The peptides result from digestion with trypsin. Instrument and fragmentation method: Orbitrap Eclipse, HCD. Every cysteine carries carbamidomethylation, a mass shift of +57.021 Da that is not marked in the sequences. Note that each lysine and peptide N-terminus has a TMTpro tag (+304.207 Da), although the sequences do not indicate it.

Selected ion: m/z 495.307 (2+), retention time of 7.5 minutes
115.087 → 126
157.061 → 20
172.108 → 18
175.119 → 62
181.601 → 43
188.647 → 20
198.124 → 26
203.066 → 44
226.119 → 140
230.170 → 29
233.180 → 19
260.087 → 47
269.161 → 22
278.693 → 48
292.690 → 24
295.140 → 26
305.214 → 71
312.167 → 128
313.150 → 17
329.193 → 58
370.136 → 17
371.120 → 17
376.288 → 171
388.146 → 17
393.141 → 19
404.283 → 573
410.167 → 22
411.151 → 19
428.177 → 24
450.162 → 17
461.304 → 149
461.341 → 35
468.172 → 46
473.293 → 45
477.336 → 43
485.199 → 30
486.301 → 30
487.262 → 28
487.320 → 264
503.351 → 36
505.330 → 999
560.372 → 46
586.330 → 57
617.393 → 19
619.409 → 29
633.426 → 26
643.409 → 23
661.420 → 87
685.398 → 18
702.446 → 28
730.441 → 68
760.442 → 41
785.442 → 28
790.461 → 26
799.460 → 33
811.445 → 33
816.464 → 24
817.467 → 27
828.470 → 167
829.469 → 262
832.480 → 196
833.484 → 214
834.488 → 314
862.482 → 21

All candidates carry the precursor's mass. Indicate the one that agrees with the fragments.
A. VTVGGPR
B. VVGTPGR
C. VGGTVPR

Chosen: B (VVGTPGR). Matching the b and y ions to the spectrum gives 6 for A, 8 for B and 4 for C.

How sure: 0.95
Labelled peaks: 175.119 y1 | 305.214 intact tag | 312.167 y3-17 | 313.150 int GTPG | 329.193 y3 | 376.288 a1 | 404.283 b1 | 486.301 precursor-18(2+) | 487.262 y5 | 503.351 b2 | 560.372 b3 | 586.330 y6 | 633.426 a4 | 643.409 b4-18 | 661.420 b4